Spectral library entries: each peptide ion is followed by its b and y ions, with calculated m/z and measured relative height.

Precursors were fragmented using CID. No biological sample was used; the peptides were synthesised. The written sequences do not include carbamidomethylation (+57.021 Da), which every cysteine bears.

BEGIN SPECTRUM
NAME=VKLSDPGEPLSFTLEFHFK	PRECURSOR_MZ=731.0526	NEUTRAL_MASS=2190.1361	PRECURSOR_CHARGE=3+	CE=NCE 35
mass  height  Ion
216.124  1  y3(2+)
228.171  37  b2
272.160  3  b5(2+)
294.181  28  y2
341.255  32  b3
349.198  1  b7(2+)
410.721  12  y6(2+)
413.719  8  b8(2+)
428.287  23  b4
431.240  28  y3
461.245  29  y7(2+)
462.245  24  b9(2+)
518.787  25  b10(2+)
534.779  43  y8(2+)
543.314  230  b5
562.303  38  b11(2+)
578.295  151  y9(2+)
578.309  151  y4
634.837  4  y10(2+)
635.838  24  b12(2+)
683.364  220  y11(2+)
686.361  90  b13(2+)
697.388  18  b7
707.351  143  y5
742.903  19  b14(2+)
776.396  17  y13(2+)
807.425  54  b15(2+)
820.435  131  y6
824.922  999  y14(2+)
826.430  367  b8
880.959  19  b16(2+)
882.436  118  y15(2+)
921.483  139  y7
923.483  22  b9
925.952  295  y16(2+)
949.488  135  b17(2+)
982.494  970  y17(2+)
1023.023  72  b18(2+)
1036.567  54  b10
1046.541  13  y18(2+)
1068.551  86  y8
1123.599  38  b11
1155.583  96  y9
1268.667  7  y10
1270.668  18  b12
1365.720  79  y11
1371.715  6  b13
1484.800  2  b14
1494.763  1  y12
1551.784  1  y13
1613.842  1  b15
1648.837  1  y14
1760.911  1  b16
1763.864  1  y15
END SPECTRUM

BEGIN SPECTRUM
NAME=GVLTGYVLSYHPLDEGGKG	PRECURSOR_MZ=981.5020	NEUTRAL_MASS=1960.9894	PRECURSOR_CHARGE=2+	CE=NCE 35
mass  height  Ion
318.177  43  y4
371.229  20  b4
428.250  8  b5
447.220  153  y5
455.225  19  y9(2+)
536.757  5  y10(2+)
562.247  83  y6
580.273  15  y11(2+)
591.314  65  b6
644.340  27  b12(2+)
675.331  72  y7
686.349  56  y13(2+)
690.382  117  b7
758.396  52  b14(2+)
767.880  75  y14(2+)
772.384  999  y8
796.391  131  y15(2+)
803.466  170  b8
846.915  223  y16(2+)
851.428  49  b16(2+)
879.938  37  b17(2+)
890.498  82  b9
903.457  237  y17(2+)
909.442  499  y9
943.986  107  b18(2+)
952.991  57  y18(2+)
1053.562  53  b10
1072.506  368  y10
1159.538  800  y11
1190.620  694  b11
1272.622  722  y12
1287.673  22  b12
1371.690  330  y13
1400.757  61  b13
1515.784  256  b14
1534.754  53  y14
1591.775  111  y15
1644.827  94  b15
1692.823  46  y16
1701.848  25  b16
1758.870  22  b17
1805.907  2  y17
1904.975  1  y18
END SPECTRUM

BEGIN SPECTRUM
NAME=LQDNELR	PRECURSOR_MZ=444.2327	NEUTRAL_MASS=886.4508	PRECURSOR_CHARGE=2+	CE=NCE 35
mass  height  Ion
175.119  36  y1
242.150  305  b2
266.148  1  y4(2+)
288.203  133  y2
323.661  2  y5(2+)
357.177  50  b3
387.691  144  y6(2+)
417.246  27  y3
471.220  9  b4
531.289  91  y4
600.262  48  b5
646.315  999  y5
713.346  11  b6
774.374  70  y6
END SPECTRUM

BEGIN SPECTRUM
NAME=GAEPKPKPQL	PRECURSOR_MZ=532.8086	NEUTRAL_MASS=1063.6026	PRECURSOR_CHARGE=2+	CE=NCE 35
mass  height  Ion
242.132  37  b5(2+)
258.108  54  b3
260.160  18  y2
290.658  1  b6(2+)
291.684  2  y5(2+)
355.161  19  b4
355.732  23  y6(2+)
357.213  375  y3
403.232  43  b8(2+)
404.258  999  y7(2+)
467.261  51  b9(2+)
468.779  51  y8(2+)
483.256  17  b5
485.308  22  y4
504.298  24  y9(2+)
580.309  15  b6
582.361  826  y5
708.404  239  b7
710.456  55  y6
805.457  31  b8
807.509  707  y7
933.515  4  b9
936.551  13  y8
1007.588  1  y9
END SPECTRUM

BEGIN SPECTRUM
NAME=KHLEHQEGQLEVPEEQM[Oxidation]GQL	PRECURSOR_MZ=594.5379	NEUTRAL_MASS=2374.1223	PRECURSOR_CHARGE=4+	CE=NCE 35
mass  height  Ion
190.126  1  b3(2+)
215.787  1  b5(3+)
260.160  5  y2
266.161  1  b2
317.182  13  y3
320.495  1  b8(3+)
323.177  1  b5(2+)
363.181  2  b9(3+)
379.245  3  b3
387.206  3  b6(2+)
400.876  7  b10(3+)
443.890  87  b11(3+)
464.217  17  y4
476.913  109  b12(3+)
509.263  24  b13(3+)
544.268  24  b9(2+)
552.278  31  b14(3+)
600.810  16  b10(2+)
637.978  16  b16(3+)
645.347  7  b5
665.331  302  b11(2+)
686.990  46  b17(3+)
705.997  18  b18(3+)
714.865  999  b12(2+)
721.319  14  y6
748.683  521  b19(3+)
749.683  121  y19(3+)
763.392  4  b13(2+)
773.405  7  b6
827.913  44  b14(2+)
850.361  8  y7
902.448  1  b7
947.414  101  y8
956.463  3  b16(2+)
959.469  2  b8
998.949  1  y17(2+)
1029.981  1  b17(2+)
1046.482  4  y9
1055.491  2  y18(2+)
1058.492  1  b18(2+)
END SPECTRUM

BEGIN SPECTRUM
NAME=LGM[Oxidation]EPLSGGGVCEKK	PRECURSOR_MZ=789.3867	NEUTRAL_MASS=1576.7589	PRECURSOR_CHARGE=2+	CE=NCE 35
mass  height  Ion
275.208  65  y2
318.148  58  b3
389.200  26  y7(2+)
404.250  41  y3
447.191  155  b4
461.227  23  y9(2+)
544.244  34  b5
564.281  139  y4
566.295  296  y11(2+)
630.816  52  y12(2+)
657.328  134  b6
663.349  53  y5
704.334  227  y13(2+)
716.334  86  b14(2+)
720.371  90  y6
732.845  195  y14(2+)
744.360  186  b7
777.392  114  y7
801.381  29  b8
834.414  355  y8
858.403  41  b9
915.424  11  b10
921.446  374  y9
1014.492  80  b11
1034.530  78  y10
1131.583  999  y11
1174.523  42  b12
1260.625  94  y12
1303.566  123  b13
1431.661  60  b14
END SPECTRUM

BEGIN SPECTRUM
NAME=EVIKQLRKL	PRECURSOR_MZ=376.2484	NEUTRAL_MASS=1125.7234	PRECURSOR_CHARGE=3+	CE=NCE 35
mass  height  Ion
132.102  15  y1
208.653  2  y3(2+)
229.118  56  b2
260.197  9  y2
265.195  14  y4(2+)
329.224  34  y5(2+)
342.202  3  b3
393.271  264  y6(2+)
416.298  16  y3
434.274  15  b7(2+)
449.813  999  y7(2+)
470.297  1  b4
498.322  876  b8(2+)
499.348  394  y8(2+)
529.382  11  y4
657.441  12  y5
785.536  5  y6
867.541  3  b7
END SPECTRUM

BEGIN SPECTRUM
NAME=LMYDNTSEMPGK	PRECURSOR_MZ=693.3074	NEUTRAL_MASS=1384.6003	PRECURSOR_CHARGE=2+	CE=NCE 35
mass  height  Ion
204.134  53  y2
245.132  126  b2
301.187  721  y3
375.179  8  y7(2+)
408.195  46  b3
432.200  379  y8(2+)
432.228  379  y4
489.713  16  y9(2+)
523.222  163  b4
561.270  121  y5
571.245  497  y10(2+)
636.765  217  y11(2+)
637.265  179  b5
648.302  317  y6
738.313  48  b6
749.350  179  y7
825.345  22  b7
863.393  197  y8
954.387  208  b8
978.420  319  y9
1085.428  523  b9
1141.483  999  y10
1182.481  16  b10
1239.502  69  b11
1272.524  15  y11
END SPECTRUM

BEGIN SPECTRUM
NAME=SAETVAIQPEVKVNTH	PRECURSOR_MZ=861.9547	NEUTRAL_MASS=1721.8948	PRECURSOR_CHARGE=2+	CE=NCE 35
mass  height  Ion
257.124  9  y2
288.119  11  b3
371.167  86  y3
389.167  24  b4
462.251  8  y8(2+)
470.236  159  y4
488.235  49  b5
526.280  14  y9(2+)
559.272  138  b6
598.331  119  y5
618.341  55  y11(2+)
627.340  18  b12(2+)
667.875  37  y12(2+)
672.356  116  b7
697.399  63  y6
718.399  80  y13(2+)
784.420  31  b15(2+)
800.415  78  b8
818.439  21  y15(2+)
826.442  42  y7
897.468  17  b9
923.495  999  y8
1026.510  11  b10
1051.553  190  y9
1125.579  28  b11
1164.637  222  y10
1235.674  307  y11
1253.674  10  b12
1334.743  28  y12
1352.742  74  b13
1435.790  7  y13
1466.785  58  b14
1567.833  81  b15
END SPECTRUM

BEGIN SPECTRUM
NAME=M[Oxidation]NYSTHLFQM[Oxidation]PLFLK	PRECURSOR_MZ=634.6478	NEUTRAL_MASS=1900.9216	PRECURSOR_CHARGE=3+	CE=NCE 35
mass  height  Ion
204.136  2  y3(2+)
260.197  35  y2
262.086  86  b2
309.205  19  y5(2+)
375.647  29  b6(2+)
382.722  33  y6(2+)
407.265  74  y3
425.149  126  b3
432.189  42  b7(2+)
446.752  71  y7(2+)
505.724  71  b8(2+)
512.181  7  b4
520.286  96  y8(2+)
520.349  96  y4
569.753  92  b9(2+)
576.828  80  y9(2+)
613.229  999  b5
617.402  509  y5
645.357  26  y10(2+)
695.881  64  y11(2+)
739.397  314  y12(2+)
748.339  70  b12(2+)
750.288  58  b6
764.438  144  y6
820.929  781  y13(2+)
821.873  174  b13(2+)
863.372  34  b7
877.950  110  y14(2+)
878.415  164  b14(2+)
892.496  110  y7
1010.440  61  b8
1039.564  74  y8
1138.499  25  b9
1152.649  12  y9
1285.534  1  b10
1390.755  2  y11
END SPECTRUM